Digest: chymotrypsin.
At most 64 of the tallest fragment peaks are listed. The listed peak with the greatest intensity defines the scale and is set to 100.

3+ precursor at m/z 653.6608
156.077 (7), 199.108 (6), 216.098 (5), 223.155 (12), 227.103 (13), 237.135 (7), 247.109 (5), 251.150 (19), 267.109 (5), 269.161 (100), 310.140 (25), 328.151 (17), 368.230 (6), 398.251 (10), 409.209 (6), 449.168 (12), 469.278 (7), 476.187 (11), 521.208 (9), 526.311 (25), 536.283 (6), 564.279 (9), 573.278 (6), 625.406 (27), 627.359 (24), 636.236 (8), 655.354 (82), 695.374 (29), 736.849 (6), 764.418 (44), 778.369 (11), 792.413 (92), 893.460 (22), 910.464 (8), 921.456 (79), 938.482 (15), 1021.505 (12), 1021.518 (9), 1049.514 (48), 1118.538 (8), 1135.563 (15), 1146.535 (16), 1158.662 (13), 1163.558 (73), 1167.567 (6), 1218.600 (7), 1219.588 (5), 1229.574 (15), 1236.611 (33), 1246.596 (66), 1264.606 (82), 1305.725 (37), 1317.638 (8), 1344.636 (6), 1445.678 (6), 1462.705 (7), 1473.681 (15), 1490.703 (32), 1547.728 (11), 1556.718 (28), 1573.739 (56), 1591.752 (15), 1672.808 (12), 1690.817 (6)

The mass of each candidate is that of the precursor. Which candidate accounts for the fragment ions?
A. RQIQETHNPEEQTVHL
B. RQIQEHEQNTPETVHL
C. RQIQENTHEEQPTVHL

Pick B, RQIQEHEQNTPETVHL. The number of matched b and y ions is 10 for A, 17 for B and 9 for C.

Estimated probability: 99%
Peak identities:
269.16	y2
792.41	b6
655.35	b5
1264.61	b10
921.46	b7
1163.56	b9
1246.60	b10-H2O
1573.74	b13-H2O
1049.51	b8
764.42	a6
1236.61	a10
1490.70	b12
695.37	y6
526.31	b4
310.14	internal TPE-H2O
627.36	a5
893.46	a7
251.15	y2-H2O
328.15	internal TPE
1146.54	b9-NH3
1135.56	a9
1473.68	b12-NH3
1591.75	b13
227.10	internal PE
1021.51	y9-NH3
1672.81	b14-H2O
398.25	b3
1021.52	a8
564.28	internal PETVH
910.46	y8
1462.71	a12
237.14	internal VH
469.28	y4
368.23	y3
199.11	internal TP
1690.82	b14
1344.64	b11-NH3
1167.57	y10
573.28	b9-H2O++
736.85	b12-H2O++
267.11	internal EH
216.10	internal NT